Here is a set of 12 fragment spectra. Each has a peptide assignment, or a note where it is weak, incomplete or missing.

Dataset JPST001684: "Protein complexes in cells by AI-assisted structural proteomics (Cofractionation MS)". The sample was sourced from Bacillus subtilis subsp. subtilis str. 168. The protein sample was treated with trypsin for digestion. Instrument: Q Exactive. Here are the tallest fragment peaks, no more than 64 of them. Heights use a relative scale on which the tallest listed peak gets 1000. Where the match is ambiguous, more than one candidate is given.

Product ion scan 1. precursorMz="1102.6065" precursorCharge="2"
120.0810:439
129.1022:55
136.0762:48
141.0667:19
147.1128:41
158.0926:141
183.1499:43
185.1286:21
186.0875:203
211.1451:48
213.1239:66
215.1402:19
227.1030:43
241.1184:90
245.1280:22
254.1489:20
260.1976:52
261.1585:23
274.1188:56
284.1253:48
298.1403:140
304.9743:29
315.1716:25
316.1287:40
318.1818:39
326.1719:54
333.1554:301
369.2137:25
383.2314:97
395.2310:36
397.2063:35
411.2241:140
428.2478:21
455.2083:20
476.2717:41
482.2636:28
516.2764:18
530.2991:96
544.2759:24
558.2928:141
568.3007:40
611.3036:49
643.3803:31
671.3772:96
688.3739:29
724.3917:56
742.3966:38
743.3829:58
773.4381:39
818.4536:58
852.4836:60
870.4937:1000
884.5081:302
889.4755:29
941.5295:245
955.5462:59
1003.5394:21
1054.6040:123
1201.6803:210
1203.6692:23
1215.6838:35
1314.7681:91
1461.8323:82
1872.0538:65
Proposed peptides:
#1 NAFPE[Methyl]GLFIFLAPPSLSELK	fairly high
Molecular formula: C107H162N22O28
Annotation: y1 (147.11), y2 (260.20), y4 (476.27), y7 (773.44), y8 (870.49), y9 (941.53), y10 (1054.60), y11 (1201.68), y12 (1314.77), y13 (1461.83), y17 (1872.05), b2 (186.09), b3 (333.16), y1-H2O (129.10), y8-H2O (852.48), b3-NH3 (316.13), a2 (158.09), internal LA (185.13), internal PE[Methyl]-CO (213.12), internal PE[Methyl] (241.12), internal FP (245.13), internal LF (261.16), internal PE[Methyl]G (298.14), internal GLF (318.18), internal PPSL (395.23), internal PE[Methyl]GL (411.22), internal PPSLS (482.26), internal PE[Methyl]GLF (558.29), internal PPSLSE (611.30), internal PE[Methyl]GLFI (671.38), F immonium (120.08)

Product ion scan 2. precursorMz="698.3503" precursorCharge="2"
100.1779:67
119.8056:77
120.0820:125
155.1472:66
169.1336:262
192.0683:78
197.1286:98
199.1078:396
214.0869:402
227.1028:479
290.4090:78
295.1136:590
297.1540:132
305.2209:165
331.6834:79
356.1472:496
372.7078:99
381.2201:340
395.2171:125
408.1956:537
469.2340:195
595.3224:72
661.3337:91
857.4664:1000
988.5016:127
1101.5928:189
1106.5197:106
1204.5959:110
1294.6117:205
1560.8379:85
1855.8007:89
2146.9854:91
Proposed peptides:
#1 FM[Oxidation]IMPVGAPNFR	medium
Annotation: y6 (661.33), y8 (857.47), y9 (988.50), y10 (1101.59), b2 (295.11), b3 (408.20), F immonium (120.08)

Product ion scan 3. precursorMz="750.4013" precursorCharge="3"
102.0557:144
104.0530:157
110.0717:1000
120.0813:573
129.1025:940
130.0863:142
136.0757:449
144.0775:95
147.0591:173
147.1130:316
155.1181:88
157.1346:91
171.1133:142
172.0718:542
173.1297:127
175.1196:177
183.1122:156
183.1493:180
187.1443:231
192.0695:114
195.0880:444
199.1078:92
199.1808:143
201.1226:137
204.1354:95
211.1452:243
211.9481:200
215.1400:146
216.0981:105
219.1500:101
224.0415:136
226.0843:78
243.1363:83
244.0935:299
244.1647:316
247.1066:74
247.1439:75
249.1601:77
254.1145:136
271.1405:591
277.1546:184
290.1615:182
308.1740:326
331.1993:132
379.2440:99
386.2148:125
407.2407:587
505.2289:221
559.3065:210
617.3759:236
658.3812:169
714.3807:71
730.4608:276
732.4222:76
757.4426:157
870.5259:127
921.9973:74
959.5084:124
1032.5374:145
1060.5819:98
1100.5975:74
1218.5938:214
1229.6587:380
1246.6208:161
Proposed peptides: not identified

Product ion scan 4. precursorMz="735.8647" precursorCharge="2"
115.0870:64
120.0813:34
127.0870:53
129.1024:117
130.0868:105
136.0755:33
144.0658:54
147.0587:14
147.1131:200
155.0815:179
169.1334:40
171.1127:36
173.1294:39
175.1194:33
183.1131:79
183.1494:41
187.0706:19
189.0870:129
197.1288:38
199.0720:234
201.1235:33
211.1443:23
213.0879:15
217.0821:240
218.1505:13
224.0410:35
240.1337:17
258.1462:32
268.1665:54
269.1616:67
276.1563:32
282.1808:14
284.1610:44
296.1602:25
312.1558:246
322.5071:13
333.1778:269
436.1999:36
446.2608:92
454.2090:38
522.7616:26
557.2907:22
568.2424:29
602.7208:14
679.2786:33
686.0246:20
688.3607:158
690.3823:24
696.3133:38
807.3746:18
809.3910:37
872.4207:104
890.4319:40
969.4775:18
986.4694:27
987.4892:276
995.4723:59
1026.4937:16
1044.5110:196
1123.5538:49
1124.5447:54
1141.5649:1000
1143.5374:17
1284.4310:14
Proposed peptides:
#1 DTLPGPW[Oxidation]NQIGEK	medium
Annotation: y1 (147.11), y2 (276.16), y3 (333.18), y4 (446.26), y6 (688.36), y7 (890.43), y8 (987.49), y9 (1044.51), y9(2+) (522.76), y10 (1141.56), b2 (217.08), y1-H2O (129.10), y1-NH3 (130.09), y2-H2O (258.15), y5-NH3 (557.29), y7-H2O (872.42), y8-H2O (969.48), y9-H2O (1026.49), y10-H2O (1123.55), y10-NH3 (1124.54), b2-H2O (199.07), b3-H2O (312.16), a2 (189.09), internal PG-CO (127.09), internal PG (155.08), internal IG (171.11), internal LP-CO (183.15), internal GE (187.07), internal LP (211.14), internal LPG (268.17), internal PGPW[Oxidation] (454.21), internal PGPW[Oxidation]NQ (696.31)

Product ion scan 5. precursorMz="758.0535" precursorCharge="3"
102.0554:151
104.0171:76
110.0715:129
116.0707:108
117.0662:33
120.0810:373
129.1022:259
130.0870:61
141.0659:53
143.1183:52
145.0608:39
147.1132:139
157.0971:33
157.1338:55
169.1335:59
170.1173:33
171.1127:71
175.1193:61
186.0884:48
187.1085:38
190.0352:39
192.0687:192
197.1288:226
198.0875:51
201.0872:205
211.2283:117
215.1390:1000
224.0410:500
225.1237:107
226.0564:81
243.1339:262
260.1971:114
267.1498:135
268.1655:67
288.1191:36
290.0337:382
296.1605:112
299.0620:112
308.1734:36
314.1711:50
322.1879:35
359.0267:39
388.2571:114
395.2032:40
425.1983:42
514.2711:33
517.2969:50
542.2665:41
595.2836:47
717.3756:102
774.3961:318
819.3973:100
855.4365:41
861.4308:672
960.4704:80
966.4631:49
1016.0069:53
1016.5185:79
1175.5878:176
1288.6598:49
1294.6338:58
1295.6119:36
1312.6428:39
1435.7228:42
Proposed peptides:
#1 ELAESGIHFIGTGVSGGE[Methyl]EGALK	fairly high
Molecular formula: C99H158N26O35
Annotation: y1 (147.11), y2 (260.20), y4 (388.26), y5 (517.30), y7 (717.38), y8 (774.40), y9 (861.43), y13 (1175.59), y14 (1288.66), y15 (1435.72), b2 (243.13), b3 (314.17), b13 (1312.64), y1-H2O (129.10), y1-NH3 (130.09), b2-H2O (225.12), b3-H2O (296.16), b4-H2O (425.20), b8-H2O (819.40), b9-H2O (966.46), b13-H2O (1294.63), a1 (102.06), a2 (215.14), internal SG-CO (117.07), internal GI-CO (143.12), internal SG (145.06), internal GV (157.10), internal GI (171.11), internal VS (187.11), internal AE (201.09), internal AES (288.12), internal GIH (308.17), internal SGIH (395.20), H immonium (110.07), F immonium (120.08)

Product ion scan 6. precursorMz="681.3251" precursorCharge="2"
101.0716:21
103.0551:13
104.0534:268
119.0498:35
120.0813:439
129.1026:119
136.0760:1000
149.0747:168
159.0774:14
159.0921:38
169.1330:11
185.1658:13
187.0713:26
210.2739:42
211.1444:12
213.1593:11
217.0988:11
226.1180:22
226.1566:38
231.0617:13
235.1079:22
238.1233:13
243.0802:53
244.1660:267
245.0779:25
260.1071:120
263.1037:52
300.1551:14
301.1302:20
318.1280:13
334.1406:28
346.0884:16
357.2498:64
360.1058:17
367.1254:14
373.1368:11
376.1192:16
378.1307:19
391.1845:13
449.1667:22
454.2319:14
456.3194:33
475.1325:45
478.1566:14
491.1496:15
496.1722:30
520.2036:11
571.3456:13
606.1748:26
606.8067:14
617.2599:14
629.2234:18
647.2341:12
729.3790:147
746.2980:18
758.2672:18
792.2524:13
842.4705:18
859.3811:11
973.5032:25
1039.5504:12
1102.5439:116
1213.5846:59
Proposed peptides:
#1 MQEN[Ammonia-loss]GTFDVLPK	medium
Annotation: y2 (244.17), y3 (357.25), y4 (456.32), y5 (571.35), y9 (973.50), y10 (1102.54), b2 (260.11), y1-H2O (129.10), y2-H2O (226.16), y11-NH3 (1213.58), b2-NH3 (243.08), Q immonium (101.07), M immonium (104.05), F immonium (120.08)

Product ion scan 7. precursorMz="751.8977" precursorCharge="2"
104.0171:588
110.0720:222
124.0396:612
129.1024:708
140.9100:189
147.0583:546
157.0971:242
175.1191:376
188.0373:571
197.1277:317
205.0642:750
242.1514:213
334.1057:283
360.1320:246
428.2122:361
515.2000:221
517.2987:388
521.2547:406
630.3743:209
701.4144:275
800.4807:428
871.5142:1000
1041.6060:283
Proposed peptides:
#1 GM[Oxidation]EQAVAVAIE[Methyl]NLK	fairly high
Molecular formula: C64H111N17O22S
Annotation: y4 (517.30), y5 (630.37), y6 (701.41), y7 (800.48), y8 (871.51), y10 (1041.61), b2 (205.06), b3 (334.11), y1-H2O (129.10), b5-H2O (515.20), internal EQAV (428.21)

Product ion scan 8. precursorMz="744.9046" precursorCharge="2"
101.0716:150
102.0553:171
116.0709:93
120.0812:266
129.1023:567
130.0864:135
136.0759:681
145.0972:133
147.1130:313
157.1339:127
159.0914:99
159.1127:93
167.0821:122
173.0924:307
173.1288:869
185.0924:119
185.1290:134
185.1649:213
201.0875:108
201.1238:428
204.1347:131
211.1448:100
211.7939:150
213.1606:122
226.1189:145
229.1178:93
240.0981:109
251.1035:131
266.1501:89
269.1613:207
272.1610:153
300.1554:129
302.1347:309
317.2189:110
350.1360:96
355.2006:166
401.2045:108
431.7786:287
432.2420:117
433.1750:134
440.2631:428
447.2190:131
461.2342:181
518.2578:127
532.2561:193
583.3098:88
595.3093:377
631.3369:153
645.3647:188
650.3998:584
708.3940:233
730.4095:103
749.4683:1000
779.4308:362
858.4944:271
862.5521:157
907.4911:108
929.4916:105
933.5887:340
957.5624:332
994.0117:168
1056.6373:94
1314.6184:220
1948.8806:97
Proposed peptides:
#1 TAEMVVAIIEE[Methyl]AAK	medium
#2 TAEMVVAIIE[Methyl]EAAK	very low
Annotation for the leading candidate: y1 (147.11), y4 (432.24), y8 (858.49), y9 (957.56), y10 (1056.64), b2 (173.09), b3 (302.13), b4 (433.18), y1-H2O (129.10), y1-NH3 (130.09), y2-NH3 (201.12), y3-NH3 (272.16), a2 (145.10), E immonium (102.06)

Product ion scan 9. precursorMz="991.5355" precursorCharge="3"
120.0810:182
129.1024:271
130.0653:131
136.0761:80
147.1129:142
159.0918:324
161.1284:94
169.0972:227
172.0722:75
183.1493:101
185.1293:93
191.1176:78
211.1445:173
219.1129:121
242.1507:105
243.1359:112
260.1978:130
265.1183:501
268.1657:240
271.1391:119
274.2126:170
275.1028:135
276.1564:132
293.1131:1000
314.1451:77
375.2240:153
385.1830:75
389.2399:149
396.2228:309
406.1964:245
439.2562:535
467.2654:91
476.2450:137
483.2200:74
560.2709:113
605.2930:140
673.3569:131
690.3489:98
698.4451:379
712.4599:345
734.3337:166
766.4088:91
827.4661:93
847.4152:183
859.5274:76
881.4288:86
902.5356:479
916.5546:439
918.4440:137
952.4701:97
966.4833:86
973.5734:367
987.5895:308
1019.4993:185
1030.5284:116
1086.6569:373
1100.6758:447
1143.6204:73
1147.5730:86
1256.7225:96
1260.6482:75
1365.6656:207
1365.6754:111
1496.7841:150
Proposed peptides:
#1 EYIPAVQAGLEEALENGVLAGFPLIDIK picked at isotope +3	medium
#2 EYIPAVQAGLEEALEN[Deamidated]GVLAGFPLIDIK picked at isotope +2	very low
Annotation for the leading candidate: y1 (147.11), y2 (260.20), y3 (375.22), y6 (698.45), y8 (902.54), y9 (973.57), y10 (1086.66), b2 (293.11), b3 (406.20), b6 (673.36), y1-H2O (129.10), b2-H2O (275.10), a2 (265.12), internal AGL (242.15), internal PAV (268.17), internal NGV (271.14), internal PAVQ (396.22), internal PLID (439.26), internal PAVQA (467.27), F immonium (120.08), Y immonium (136.08)

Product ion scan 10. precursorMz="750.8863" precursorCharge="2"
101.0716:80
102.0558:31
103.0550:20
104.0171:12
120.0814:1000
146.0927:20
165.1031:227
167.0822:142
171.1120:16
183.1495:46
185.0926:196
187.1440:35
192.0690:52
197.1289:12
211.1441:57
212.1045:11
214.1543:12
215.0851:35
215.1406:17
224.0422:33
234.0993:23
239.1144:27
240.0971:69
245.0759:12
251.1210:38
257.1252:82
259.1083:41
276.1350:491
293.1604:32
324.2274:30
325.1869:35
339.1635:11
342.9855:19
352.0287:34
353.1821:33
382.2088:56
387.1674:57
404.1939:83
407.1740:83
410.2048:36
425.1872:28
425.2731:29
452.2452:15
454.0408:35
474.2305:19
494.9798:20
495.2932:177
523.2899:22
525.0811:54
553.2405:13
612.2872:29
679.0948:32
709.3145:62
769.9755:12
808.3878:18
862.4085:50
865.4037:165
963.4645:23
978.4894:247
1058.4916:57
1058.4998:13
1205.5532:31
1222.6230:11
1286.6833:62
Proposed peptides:
#1 LGAN[-17.0265]AILGVSMAC[+71.0371]AR	low
Annotation: y6 (709.31), y7 (808.39), y8 (865.40), y9 (978.49), b2 (171.11), b4 (339.16), b5 (410.20), b6 (523.29), a3 (214.15), a5 (382.21), a6 (495.29)

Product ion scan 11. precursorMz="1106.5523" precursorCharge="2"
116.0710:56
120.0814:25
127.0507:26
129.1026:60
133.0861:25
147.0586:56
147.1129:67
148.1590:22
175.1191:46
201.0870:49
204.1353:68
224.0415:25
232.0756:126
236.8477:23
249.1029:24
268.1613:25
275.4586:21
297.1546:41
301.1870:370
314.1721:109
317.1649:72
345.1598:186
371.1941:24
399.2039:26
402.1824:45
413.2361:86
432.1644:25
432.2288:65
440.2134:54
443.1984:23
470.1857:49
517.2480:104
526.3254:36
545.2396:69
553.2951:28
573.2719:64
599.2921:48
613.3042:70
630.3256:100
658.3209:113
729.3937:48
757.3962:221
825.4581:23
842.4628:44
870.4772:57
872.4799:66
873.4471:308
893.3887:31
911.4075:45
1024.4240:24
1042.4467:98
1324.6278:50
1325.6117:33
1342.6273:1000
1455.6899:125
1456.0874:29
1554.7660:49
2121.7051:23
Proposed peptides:
#1 C[+71.0371]GIGE[+14.0157]IVIPENEPGSSIMPGK	low
Annotation: y1 (147.11), y2 (204.14), y3 (301.19), y4 (432.23), y9 (873.45), y13 (1342.63), y14 (1455.69), y15 (1554.77), b2 (232.08), b3 (345.16), b4 (402.18), b5 (545.24), b6 (658.32), b7 (757.40), b8 (870.48), y1-H2O (129.10), y13-H2O (1324.63), y13-NH3 (1325.61), a1 (147.06), a3 (317.16), a5 (517.25), a6 (630.33), a7 (729.39), internal GE[+14.0157] (201.09), internal IGE[+14.0157] (314.17), internal GIGE[+14.0157] (371.19), internal IMPG (399.20), internal PENE (470.19), internal PGSSIM (573.27)

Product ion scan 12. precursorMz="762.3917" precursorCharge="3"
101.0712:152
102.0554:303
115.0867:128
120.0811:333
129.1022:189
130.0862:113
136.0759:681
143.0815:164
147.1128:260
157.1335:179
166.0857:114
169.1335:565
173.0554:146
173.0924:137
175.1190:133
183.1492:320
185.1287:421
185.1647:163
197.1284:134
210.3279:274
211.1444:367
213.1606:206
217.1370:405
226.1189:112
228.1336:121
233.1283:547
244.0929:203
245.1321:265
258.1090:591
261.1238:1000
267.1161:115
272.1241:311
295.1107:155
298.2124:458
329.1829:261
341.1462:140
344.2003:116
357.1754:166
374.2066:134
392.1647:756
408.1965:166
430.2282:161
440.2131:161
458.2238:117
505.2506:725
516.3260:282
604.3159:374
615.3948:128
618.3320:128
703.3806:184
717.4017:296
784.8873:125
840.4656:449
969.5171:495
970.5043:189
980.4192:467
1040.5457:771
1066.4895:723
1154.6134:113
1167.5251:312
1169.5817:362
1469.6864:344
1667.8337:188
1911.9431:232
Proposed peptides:
#1 IPYMLVVGDQEAEN[Ammonia-loss]GAVNVRK	medium
Annotation: y1 (147.11), y4 (516.33), y5 (615.39), y8 (840.47), y9 (969.52), y10 (1040.55), y11 (1169.58), y14 (1469.69), y15(2+) (784.89), y16 (1667.83), y18 (1911.94), b2 (211.14), b3 (374.21), b4 (505.25), b5 (618.33), b6 (717.40), y1-H2O (129.10), y1-NH3 (130.09), b9-H2O (970.50), a2 (183.15), internal GAV (228.13), internal VGD (272.12), internal MLV (344.20), internal PYM (392.16), internal YML (408.20), internal PYMLV (604.32), internal PYMLVV (703.38), Q immonium (101.07), E immonium (102.06), Y immonium (136.08)